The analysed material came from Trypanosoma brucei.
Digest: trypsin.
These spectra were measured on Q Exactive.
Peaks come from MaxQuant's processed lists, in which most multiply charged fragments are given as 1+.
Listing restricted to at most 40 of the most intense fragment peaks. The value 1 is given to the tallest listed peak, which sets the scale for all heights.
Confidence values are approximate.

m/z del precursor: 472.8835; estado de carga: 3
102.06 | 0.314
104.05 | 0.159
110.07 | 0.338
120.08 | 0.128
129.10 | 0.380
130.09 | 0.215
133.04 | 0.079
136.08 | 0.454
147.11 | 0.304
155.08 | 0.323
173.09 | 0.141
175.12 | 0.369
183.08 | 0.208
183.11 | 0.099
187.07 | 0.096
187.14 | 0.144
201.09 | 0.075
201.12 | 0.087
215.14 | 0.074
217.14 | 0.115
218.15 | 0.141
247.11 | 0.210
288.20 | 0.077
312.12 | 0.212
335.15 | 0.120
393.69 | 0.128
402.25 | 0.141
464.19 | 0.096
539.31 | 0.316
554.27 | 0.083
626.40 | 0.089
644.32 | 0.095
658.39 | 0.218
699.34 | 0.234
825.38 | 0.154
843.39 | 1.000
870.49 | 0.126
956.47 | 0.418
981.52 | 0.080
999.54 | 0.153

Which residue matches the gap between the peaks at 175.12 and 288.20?
gap=113.08; residue=leucine or isoleucine (L/I); residue mass=113.08

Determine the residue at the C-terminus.
Arginine (R).

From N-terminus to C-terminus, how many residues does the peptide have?
A total of 12 residues.

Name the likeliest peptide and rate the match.
* EAEMLGSC[Carbamidomethyl]HNLR [99%]

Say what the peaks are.
102.06 [a_1], 104.05 [immonium M], 110.07 [immonium H], 133.04 [immonium C(cam)], 173.09 [a_2], 175.12 [y_1], 183.08 [b_2-H2O], 201.09 [b_2], 288.20 [y_2], 312.12 [b_3-H2O], 393.69 [y_6++], 402.25 [y_3], 539.31 [y_4], 699.34 [y_5], 825.38 [y_7-H2O], 843.39 [y_7], 956.47 [y_8]

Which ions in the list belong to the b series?
b2.